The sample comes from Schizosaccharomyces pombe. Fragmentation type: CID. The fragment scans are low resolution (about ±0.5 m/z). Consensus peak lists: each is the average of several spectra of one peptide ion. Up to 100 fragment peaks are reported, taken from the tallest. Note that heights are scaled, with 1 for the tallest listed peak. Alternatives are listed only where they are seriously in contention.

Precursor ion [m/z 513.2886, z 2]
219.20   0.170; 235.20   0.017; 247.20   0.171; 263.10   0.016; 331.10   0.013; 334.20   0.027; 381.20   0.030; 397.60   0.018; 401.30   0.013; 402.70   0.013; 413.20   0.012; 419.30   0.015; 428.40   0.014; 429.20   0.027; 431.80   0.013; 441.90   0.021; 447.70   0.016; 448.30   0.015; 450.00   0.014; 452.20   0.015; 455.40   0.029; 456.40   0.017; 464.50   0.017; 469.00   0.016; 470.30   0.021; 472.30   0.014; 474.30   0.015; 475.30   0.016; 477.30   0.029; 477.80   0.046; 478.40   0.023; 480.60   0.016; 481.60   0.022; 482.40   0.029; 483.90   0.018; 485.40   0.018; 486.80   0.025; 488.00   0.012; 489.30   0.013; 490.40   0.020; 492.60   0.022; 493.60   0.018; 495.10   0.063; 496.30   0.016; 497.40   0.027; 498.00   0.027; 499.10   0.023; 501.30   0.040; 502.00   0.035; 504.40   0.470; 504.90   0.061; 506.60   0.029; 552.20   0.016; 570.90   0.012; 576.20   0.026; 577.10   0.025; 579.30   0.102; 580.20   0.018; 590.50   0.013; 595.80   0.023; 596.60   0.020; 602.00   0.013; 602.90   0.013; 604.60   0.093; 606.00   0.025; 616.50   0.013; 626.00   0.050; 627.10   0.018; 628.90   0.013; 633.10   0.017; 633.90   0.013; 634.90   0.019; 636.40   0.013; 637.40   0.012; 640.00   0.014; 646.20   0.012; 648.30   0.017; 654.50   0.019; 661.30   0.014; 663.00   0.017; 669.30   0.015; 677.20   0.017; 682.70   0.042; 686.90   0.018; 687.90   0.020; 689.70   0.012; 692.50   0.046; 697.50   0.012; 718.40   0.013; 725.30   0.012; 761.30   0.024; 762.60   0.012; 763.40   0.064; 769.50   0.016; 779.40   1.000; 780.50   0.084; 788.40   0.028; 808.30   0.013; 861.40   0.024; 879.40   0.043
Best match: FVSLTM[+15.9949]LAK
Reliability: 99%
Competing matches: -
Modifications: oxidation on M6 | Explained intensity: 53% | Cleavages seen: 4 of 8 | Protein match: Uncharacterized protein C16C4.02c (SPCC16C4.02c, O74447) | Location: 82-90
Peak annotations:
a2 219.20
b2 247.20
b3 334.20
b4-H2O 429.20
precursor-H2O^2 504.40
y5 579.30
y5 M+1 580.20
y6 692.50
y7 779.40
y7 M+1 780.50
b8 879.40